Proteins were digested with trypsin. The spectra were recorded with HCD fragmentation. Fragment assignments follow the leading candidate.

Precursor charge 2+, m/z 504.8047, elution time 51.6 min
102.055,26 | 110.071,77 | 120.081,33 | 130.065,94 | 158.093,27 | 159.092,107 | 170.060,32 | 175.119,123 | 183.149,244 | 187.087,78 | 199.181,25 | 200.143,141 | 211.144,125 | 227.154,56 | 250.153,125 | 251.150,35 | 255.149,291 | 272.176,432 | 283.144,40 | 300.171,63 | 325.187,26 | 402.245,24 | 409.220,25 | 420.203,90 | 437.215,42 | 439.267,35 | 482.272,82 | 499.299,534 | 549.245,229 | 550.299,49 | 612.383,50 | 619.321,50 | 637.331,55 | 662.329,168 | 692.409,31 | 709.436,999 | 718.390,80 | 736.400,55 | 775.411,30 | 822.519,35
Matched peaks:
| m/z | ion |
|---|---|
| 158.09 | y1-NH3 |
| 159.09 | W immonium |
| 175.12 | y1 |
| 183.15 | internal LP-CO |
| 211.14 | internal LP |
| 250.15 | y5²⁺ |
| 272.18 | a2 |
| 300.17 | b2 |
| 325.19 | internal LPGG |
| 402.25 | y4 |
| 482.27 | y5-NH3 |
| 499.30 | y5 |
| 612.38 | y6 |
| 692.41 | y7-NH3 |
| 709.44 | y7 |
| 822.52 | y8 |
Match: WLPLPGGLR (high, 99%)
PTMs: none
Theoretical neutral mass: 1007.5916 Da
Explained intensity: 62%
Precursor neutral mass: 1007.595 Da
Probably co-isolated: GELHLSVLIENMR [z=3] - y3 420.20, b4 437.22, y4 549.25, b5 550.30, b6 637.33, y5 662.33, b7 736.40, y6 775.41